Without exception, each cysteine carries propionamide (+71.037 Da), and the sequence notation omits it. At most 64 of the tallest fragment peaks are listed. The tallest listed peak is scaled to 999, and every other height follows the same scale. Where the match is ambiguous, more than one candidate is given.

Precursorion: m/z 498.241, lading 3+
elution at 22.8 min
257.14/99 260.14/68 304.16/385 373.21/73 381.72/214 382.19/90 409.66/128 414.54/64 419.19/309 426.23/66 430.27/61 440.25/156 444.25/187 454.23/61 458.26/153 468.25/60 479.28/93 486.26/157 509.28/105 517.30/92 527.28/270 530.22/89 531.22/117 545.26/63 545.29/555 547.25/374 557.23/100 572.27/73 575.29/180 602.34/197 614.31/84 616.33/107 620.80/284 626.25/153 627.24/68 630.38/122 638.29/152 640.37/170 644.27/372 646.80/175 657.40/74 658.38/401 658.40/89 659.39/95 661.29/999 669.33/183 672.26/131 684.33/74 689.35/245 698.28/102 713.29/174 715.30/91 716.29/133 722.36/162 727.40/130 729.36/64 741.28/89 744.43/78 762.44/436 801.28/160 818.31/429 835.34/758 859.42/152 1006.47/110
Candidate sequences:
1. SIKDTICNQDER | 0.99
Modified residues: only the fixed ones | Calculated monoisotopic mass: 1491.6988 Da | Cleavages seen: 7 of 11 | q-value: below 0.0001 | Protein: Coronin-1C (CORO1C, Q9ULV4) | Position in protein: 450-461 | Observed mass: 1491.701 Da | Residues whose order the peaks leave open: S1-I2, K3-T5, E11-R12
Annotated peaks: {"661.29": "y5", "835.34": "y6", "545.29": "b5", "818.31": "y6-NH3", "658.38": "b6", "304.16": "y2", "547.25": "y4", "644.27": "y5-NH3", "419.19": "y3", "527.28": "b5-H2O", "646.80": "y10++", "640.37": "b6-H2O", "458.26": "internal-IKDT", "638.29": "y10-NH3++", "409.66": "y6-NH3++", "630.38": "a6", "517.30": "a5", "530.22": "y4-NH3", "426.23": "b4-H2O"}

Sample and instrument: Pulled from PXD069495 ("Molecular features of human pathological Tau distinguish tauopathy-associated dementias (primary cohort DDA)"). The biological material was derived from Homo sapiens. Recorded for this sample: material: cerebral cortex; clinical group: chronic traumatic encephalopathy; extract: sarkosyl-insoluble fraction. Digestion protease: trypsin. The mass spectrometer was timsTOF Pro.